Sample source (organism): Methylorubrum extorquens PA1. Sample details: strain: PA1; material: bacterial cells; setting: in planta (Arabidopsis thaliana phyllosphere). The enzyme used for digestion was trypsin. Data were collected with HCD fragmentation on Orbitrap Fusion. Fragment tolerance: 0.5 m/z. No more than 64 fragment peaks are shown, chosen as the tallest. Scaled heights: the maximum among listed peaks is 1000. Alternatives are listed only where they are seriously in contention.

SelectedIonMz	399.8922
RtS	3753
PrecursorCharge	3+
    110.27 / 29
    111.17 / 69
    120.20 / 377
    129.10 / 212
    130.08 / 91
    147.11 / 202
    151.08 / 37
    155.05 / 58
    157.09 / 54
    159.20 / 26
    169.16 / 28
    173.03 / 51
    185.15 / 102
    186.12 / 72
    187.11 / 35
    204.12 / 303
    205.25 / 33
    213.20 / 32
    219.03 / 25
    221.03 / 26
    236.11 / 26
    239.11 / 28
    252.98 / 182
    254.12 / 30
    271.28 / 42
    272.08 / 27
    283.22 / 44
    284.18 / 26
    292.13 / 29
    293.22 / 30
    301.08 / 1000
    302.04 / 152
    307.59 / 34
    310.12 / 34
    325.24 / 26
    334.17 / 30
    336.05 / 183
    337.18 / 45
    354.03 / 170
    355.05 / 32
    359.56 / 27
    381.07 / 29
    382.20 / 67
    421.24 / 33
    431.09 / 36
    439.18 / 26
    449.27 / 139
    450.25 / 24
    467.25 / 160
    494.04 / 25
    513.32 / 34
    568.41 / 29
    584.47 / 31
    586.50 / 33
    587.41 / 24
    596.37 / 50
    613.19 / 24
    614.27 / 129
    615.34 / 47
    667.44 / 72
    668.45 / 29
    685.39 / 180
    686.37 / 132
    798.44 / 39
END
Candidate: DHTLFALVPGK
ID confidence: 99%
Modifications: none
Chemical formula: C56H88N14O15
Monoisotopic mass: 1196.6554 Da
Precursor mass error: -0.5 ppm
Intensity explained: 63%
Bonds covered: 9 of 10
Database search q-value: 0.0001
What each peak is:
| m/z | ion |
|---|---|
| 147.11 | y1 |
| 204.12 | y2 |
| 301.08 | y3 |
| 513.32 | y5 |
| 584.47 | y6 |
| 252.98 | b2 |
| 354.03 | b3 |
| 467.25 | b4 |
| 614.27 | b5 |
| 685.39 | b6 |
| 798.44 | b7 |
| 129.10 | y1-H2O |
| 336.05 | b3-H2O |
| 449.27 | b8++ or b4-H2O |
| 120.20 | F immonium |
| 355.05 | b3 13C |
| 615.34 | b5 13C |